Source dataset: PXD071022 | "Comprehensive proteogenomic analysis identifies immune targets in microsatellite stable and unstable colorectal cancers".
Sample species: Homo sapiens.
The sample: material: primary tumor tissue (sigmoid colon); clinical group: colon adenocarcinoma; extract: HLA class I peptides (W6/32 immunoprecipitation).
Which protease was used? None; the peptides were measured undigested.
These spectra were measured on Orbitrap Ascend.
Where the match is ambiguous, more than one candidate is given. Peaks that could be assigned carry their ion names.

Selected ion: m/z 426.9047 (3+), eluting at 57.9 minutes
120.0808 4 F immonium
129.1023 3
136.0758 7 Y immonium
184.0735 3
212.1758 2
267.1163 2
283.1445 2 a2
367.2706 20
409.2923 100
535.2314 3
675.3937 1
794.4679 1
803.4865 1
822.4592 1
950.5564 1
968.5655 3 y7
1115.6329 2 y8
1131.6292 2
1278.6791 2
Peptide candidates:
1. YFKRYQVKF, 0.90
Elemental formula: C64H91N15O13
Theoretical neutral mass: 1277.6921 Da
Explained intensity: 11%
Bond coverage: 2 of 8
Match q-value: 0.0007
Source protein: Large ribosomal subunit protein uL18 (RPL5, P46777)
Position in protein: 12-20
Taxon: Homo sapiens
Neutral mass: 1277.692 Da
Order not fixed by the main ion series: K3-F9